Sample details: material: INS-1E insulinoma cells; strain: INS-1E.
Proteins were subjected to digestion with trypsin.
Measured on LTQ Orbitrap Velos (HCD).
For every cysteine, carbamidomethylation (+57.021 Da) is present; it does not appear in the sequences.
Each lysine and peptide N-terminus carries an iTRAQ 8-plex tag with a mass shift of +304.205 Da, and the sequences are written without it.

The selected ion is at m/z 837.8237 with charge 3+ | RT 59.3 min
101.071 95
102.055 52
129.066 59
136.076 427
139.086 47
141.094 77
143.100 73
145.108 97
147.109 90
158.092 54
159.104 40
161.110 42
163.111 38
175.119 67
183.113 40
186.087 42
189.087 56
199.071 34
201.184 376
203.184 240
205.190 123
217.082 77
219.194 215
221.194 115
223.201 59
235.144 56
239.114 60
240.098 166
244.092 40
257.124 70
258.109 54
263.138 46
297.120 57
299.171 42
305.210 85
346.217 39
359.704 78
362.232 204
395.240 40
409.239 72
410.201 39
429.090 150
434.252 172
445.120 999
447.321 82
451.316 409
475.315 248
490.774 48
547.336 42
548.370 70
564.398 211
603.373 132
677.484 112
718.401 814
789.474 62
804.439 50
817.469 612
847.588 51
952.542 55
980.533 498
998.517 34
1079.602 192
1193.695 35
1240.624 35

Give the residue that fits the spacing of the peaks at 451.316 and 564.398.
The residue matching the gap of 113.082 is leucine or isoleucine (L/I), residue mass 113.084.

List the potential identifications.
{"GIQDVYVLSEQQGLLLK": 0.99}

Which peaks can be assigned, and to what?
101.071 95 imm(Q)
102.055 52 imm(E)
129.066 59 ?
136.076 427 imm(Y)
139.086 47 ?
141.094 77 ?
143.100 73 ?
145.108 97 ?
147.109 90 ?
158.092 54 int QG-CO
159.104 40 ?
161.110 42 ?
163.111 38 ?
175.119 67 ?
183.113 40 ?
186.087 42 int QG
189.087 56 int SE-CO
199.071 34 int SE-H2O
201.184 376 ?
203.184 240 ?
205.190 123 ?
217.082 77 int SE
219.194 215 ?
221.194 115 ?
223.201 59 ?
235.144 56 int VY-CO
239.114 60 ?
240.098 166 int EQ-H2O
244.092 40 int QD
257.124 70 int QQ
258.109 54 int EQ
263.138 46 int VY
297.120 57 ?
299.171 42 int QGL
305.210 85 intact tag
346.217 39 ?
359.704 78 ?
362.232 204 b1
395.240 40 ?
409.239 72 ?
410.201 39 ?
429.090 150 ?
434.252 172 ?
445.120 999 ?
447.321 82 a2
451.316 409 y1
475.315 248 b2
490.774 48 ?
547.336 42 ?
548.370 70 ?
564.398 211 y2
603.373 132 b3
677.484 112 y3
718.401 814 b4
789.474 62 a5
804.439 50 ?
817.469 612 b5
847.588 51 y5
952.542 55 a6
980.533 498 b6
998.517 34 ?
1079.602 192 b7
1193.695 35 ?
1240.624 35 ?

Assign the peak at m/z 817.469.
Assignment for m/z 817.469: b5, i.e. the first 5 residues (GIQDV), charge 1+.